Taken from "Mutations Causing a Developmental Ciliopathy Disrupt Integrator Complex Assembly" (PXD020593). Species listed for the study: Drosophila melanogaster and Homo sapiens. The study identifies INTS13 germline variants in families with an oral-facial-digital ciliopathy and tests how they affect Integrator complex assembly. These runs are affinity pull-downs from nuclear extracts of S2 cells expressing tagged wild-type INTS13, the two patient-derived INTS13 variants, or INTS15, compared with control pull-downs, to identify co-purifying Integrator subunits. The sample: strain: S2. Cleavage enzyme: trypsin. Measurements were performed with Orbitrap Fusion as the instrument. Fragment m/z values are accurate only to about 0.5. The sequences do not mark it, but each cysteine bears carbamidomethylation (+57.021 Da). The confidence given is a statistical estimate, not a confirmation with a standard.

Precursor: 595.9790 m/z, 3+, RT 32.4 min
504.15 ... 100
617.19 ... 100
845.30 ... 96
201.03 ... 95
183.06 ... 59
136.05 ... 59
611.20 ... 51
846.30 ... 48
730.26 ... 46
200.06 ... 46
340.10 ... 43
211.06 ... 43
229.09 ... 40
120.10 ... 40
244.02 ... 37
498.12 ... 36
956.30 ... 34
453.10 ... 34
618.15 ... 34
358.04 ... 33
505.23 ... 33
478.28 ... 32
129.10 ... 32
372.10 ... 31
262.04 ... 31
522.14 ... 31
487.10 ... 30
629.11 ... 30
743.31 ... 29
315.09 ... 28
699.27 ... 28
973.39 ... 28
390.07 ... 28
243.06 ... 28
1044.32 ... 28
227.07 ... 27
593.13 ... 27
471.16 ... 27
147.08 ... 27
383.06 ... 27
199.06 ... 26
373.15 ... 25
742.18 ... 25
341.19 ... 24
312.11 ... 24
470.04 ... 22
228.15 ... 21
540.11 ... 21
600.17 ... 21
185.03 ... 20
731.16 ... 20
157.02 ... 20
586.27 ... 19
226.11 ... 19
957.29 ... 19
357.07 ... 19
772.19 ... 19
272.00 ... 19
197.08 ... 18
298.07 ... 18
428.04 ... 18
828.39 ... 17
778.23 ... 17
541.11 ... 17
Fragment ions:
- y1, 147.08
- a2, 201.03
- b2, 229.09
- y2, 262.04
- b3, 358.04
- y3, 390.07
- b4-H2O, 453.10
- b4, 471.16
- y8++, 487.10
- y4, 504.15
- y4 isotope, 505.23
- b5-H2O, 540.11
- y5-NH3, 600.17
- b6-H2O, 611.20
- y5, 617.19
- y5 isotope, 618.15
- b6, 629.11
- b13++, 699.27
- y6, 730.26
- y6 isotope, 731.16
- b7, 742.18
- y7, 845.30
- y7 isotope, 846.30
- y8, 973.39
- y9, 1044.32
Top hit: EVELSALAQDLINQDK, secure
Theoretical neutral mass: 1784.9156 Da
Error: -0.2 ppm
Share of listed intensity explained: 49%
Bond coverage: 13 of 15
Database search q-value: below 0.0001
Protein's organism: Drosophila melanogaster
Observed mass: 1784.915 Da